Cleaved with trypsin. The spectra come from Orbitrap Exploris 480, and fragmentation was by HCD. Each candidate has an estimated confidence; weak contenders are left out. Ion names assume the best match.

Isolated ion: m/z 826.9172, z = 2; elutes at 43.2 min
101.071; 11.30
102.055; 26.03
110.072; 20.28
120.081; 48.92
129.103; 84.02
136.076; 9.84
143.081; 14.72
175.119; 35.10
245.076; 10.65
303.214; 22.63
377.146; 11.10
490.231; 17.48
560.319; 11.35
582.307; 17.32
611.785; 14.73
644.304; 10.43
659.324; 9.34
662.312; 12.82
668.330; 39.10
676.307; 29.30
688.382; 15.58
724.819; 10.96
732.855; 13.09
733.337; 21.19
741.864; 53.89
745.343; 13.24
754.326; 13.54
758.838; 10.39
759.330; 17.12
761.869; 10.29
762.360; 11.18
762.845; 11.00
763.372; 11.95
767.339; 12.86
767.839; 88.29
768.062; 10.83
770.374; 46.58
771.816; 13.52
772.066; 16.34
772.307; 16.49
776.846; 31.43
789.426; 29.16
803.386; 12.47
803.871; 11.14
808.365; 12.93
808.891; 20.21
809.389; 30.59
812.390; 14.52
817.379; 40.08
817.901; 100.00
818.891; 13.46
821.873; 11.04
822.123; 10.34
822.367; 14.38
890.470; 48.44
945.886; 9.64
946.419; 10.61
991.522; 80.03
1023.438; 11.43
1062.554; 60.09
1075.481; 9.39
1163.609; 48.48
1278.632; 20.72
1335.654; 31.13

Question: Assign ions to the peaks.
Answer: 101.07 = imm. Q, 102.06 = imm. E, 120.08 = imm. F, 175.12 = y1, 303.21 = y2, 377.15 = GFGD internal, 490.23 = b5, 560.32 = y4, 582.31 = y10^2, 644.30 = b7-H2O, 659.32 = y12-H2O^2, 662.31 = b7, 668.33 = y12^2, 688.38 = y5, 732.86 = y13-H2O^2, 741.86 = y13^2, 745.34 = b8-H2O, 761.87 = y14-NH3^2, 763.37 = b8, 770.37 = y14^2, 789.43 = y6, 817.90 = precursor-H2O^2, 890.47 = y7, 991.52 = y8, 1062.55 = y9, 1163.61 = y10, 1278.63 = y11, 1335.65 = y12

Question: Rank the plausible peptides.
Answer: LGFGDTATTTQQEKR (99%)

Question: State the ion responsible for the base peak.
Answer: You are looking at precursor-H2O^2 at m/z 817.901, which corresponds to the whole peptide after loss of water.

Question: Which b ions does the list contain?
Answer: b5, b7 and b8.